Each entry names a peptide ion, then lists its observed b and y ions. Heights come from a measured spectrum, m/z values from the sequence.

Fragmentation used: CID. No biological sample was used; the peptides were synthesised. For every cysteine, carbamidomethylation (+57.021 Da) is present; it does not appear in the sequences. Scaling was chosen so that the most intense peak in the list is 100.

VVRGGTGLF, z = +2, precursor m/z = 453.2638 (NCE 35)
166.086  45.0 [y1]
199.144  4.0 [b2]
279.170  4.0 [y2]
336.192  2.0 [y3]
355.245  7.0 [b3]
370.724  16.0 [b8^2]
403.730  1.0 [y8^2]
437.239  2.0 [y4]
469.288  2.0 [b5]
551.282  4.0 [y6]
570.336  6.0 [b6]
627.357  11.0 [b7]
707.383  15.0 [y7]
740.441  100.0 [b8]

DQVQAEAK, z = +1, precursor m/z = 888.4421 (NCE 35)
343.161  5.0 [b3]
347.193  9.0 [y3]
418.230  27.0 [y4]
471.220  7.0 [b4]
542.257  37.0 [b5]
546.288  23.0 [y5]
645.357  39.0 [y6]
671.299  35.0 [b6]
742.337  35.0 [b7]
773.415  100.0 [y7]

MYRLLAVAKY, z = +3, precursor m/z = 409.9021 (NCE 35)
182.081  7.0 [y1]
240.644  15.0 [y4^2]
276.163  12.0 [y5^2]
282.652  5.0 [b4^2]
295.111  3.0 [b2]
310.176  4.0 [y2]
332.705  2.0 [y6^2]
339.194  27.0 [b5^2]
374.712  16.0 [b6^2]
381.213  34.0 [y3]
424.247  6.0 [b7^2]
451.212  5.0 [b3]
467.298  22.0 [y8^2]
480.282  40.0 [y4]
523.813  14.0 [b9^2]
548.829  100.0 [y9^2]
551.319  66.0 [y5]
564.296  7.0 [b4]
664.403  2.0 [y6]
677.380  14.0 [b5]
748.417  12.0 [b6]
847.486  1.0 [b7]
918.523  2.0 [b8]

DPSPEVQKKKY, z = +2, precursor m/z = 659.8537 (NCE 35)
310.176  2.0 [y2]
510.298  7.0 [y8^2]
553.814  5.0 [y9^2]
569.317  5.0 [b10^2]
602.340  100.0 [y10^2]
1019.588  2.0 [y8]

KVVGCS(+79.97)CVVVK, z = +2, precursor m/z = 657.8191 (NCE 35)
228.171  18.0 [b2]
246.181  62.0 [y2]
272.649  25.0 [b5^2]
302.678  6.0 [y5^2]
327.239  35.0 [b3]
345.250  29.0 [y3]
356.148  40.0 [b6^2]
384.261  100.0 [b4]
386.177  10.0 [y6^2]
436.164  2.0 [b7^2]
444.318  14.0 [y4]
466.193  30.0 [y7^2]
485.698  31.0 [b8^2]
494.703  22.0 [y8^2]
535.232  12.0 [b9^2]
544.291  55.0 [b5]
584.766  32.0 [b10^2]
593.772  31.0 [y10^2]
604.349  44.0 [y5]
711.290  11.0 [b6]
771.347  21.0 [y6]
871.320  2.0 [b7]
931.378  9.0 [y7]
970.389  50.0 [b8]
988.399  93.0 [y8]
1069.457  75.0 [b9]
1087.468  61.0 [y9]
1168.525  56.0 [b10]
1186.536  24.0 [y10]

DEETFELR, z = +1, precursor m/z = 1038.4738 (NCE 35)
374.119  1.0 [b3]
475.167  1.0 [b4]
564.314  2.0 [y4]
665.362  25.0 [y5]
751.278  2.0 [b6]
794.404  27.0 [y6]
864.362  1.0 [b7]
923.447  100.0 [y7]

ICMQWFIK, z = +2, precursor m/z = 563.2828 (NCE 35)
260.197  4.0 [y2]
274.122  29.0 [b2]
405.162  5.0 [b3]
407.265  8.0 [y3]
426.725  2.0 [y6^2]
506.741  35.0 [y7^2]
533.221  5.0 [b4]
593.345  13.0 [y4]
719.300  5.0 [b5]
721.403  19.0 [y5]
852.444  100.0 [y6]
866.369  7.0 [b6]
979.453  13.0 [b7]
1012.474  17.0 [y7]

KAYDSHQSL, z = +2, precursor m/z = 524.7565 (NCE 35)
200.139  3.0 [b2]
219.134  10.0 [y2]
347.193  10.0 [y3]
351.664  5.0 [b6^2]
363.203  4.0 [b3]
415.693  90.0 [b7^2]
459.209  100.0 [b8^2]
460.709  4.0 [y8^2]
478.230  36.0 [b4]
484.251  6.0 [y4]
565.262  2.0 [b5]
571.283  29.0 [y5]
686.310  8.0 [y6]
702.321  50.0 [b6]
830.379  17.0 [b7]
849.374  20.0 [y7]
920.411  29.0 [y8]

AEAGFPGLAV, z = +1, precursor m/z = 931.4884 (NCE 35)
456.282  100.0 [y5]
476.214  3.0 [b5]
573.267  1.0 [b6]
603.350  8.0 [y6]
630.288  3.0 [b7]
660.372  6.0 [y7]
731.409  10.0 [y8]
743.372  66.0 [b8]
814.409  69.0 [b9]
860.451  1.0 [y9]

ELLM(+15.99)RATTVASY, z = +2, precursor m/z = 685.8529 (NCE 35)
243.134  1.1 [b2]
269.113  23.3 [y2]
340.150  26.7 [y3]
356.218  3.3 [b3]
365.699  1.1 [b6^2]
434.730  1.1 [y8^2]
439.219  8.9 [y4]
503.253  4.4 [b4]
508.247  5.6 [y9^2]
516.281  11.1 [b9^2]
540.266  18.9 [y5]
551.800  45.6 [b10^2]
564.790  11.1 [y10^2]
595.316  50.0 [b11^2]
621.332  18.9 [y11^2]
641.314  30.0 [y6]
659.354  11.1 [b5]
712.351  3.3 [y7]
730.392  8.9 [b6]
831.439  22.2 [b7]
868.452  3.3 [y8]
932.487  18.9 [b8]
1015.488  5.6 [y9]
1031.555  100.0 [b9]
1102.593  38.9 [b10]
1128.572  3.3 [y10]
1189.625  2.2 [b11]

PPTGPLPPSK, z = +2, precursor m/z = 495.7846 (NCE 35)
147.113  3.0 [y1]
195.113  4.0 [b2]
234.145  3.0 [y2]
296.160  4.0 [b3]
319.697  9.0 [y6^2]
331.198  31.0 [y3]
348.208  2.0 [y7^2]
353.182  5.0 [b4]
398.732  4.0 [y8^2]
428.250  83.0 [y4]
447.258  100.0 [y9^2]
450.235  2.0 [b5]
541.334  2.0 [y5]
563.319  93.0 [b6]
638.387  11.0 [y6]
660.372  13.0 [b7]
695.409  18.0 [y7]
757.424  3.0 [b8]
796.456  24.0 [y8]
844.456  30.0 [b9]
893.509  36.0 [y9]